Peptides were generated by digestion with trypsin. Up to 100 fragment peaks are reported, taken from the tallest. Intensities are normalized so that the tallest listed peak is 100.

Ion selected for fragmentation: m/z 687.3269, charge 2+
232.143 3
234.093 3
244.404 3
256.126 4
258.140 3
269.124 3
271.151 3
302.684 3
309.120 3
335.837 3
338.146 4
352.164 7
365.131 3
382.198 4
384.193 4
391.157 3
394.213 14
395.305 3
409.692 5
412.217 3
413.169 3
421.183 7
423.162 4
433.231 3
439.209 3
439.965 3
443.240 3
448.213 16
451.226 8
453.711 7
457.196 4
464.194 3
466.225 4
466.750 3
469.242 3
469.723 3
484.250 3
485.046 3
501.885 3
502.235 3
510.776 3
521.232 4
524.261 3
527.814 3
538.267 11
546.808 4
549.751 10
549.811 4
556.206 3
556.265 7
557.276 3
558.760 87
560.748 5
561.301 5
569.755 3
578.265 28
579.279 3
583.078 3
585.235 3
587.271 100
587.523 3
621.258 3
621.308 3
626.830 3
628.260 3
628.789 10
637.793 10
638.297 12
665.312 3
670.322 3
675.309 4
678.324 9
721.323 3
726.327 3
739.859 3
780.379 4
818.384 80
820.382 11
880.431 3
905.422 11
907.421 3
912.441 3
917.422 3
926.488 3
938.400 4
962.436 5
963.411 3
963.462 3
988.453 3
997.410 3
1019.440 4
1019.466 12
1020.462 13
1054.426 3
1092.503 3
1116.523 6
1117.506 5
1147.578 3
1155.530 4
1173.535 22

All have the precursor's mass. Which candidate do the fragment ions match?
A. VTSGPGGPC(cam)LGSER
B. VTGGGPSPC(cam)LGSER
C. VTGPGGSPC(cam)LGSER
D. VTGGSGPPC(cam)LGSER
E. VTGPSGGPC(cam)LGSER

C = VTGPGGSPC(cam)LGSER.

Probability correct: 0.99
Labelled peaks: 269.124 is internal-GPGG | 394.213 is b5-18 | 409.692 is y7^2 | 412.217 is b5 | 448.213 is y4 | 451.226 is b6-18 | 469.242 is b6 | 538.267 is b7-18 | 549.751 is y11-18^2 | 556.265 is b7 | 558.760 is y11^2 | 561.301 is y5 | 578.265 is y12-18^2 | 587.271 is y12^2 | 628.789 is y13-18^2 | 637.793 is y13^2 | 638.297 is y13^2 isotope | 678.324 is p-18^2 | 721.323 is y6 | 818.384 is y7 | 905.422 is y8 | 962.436 is y9 | 1019.466 is y10 | 1020.462 is y10 isotope | 1116.523 is y11 | 1155.530 is y12-18 | 1173.535 is y12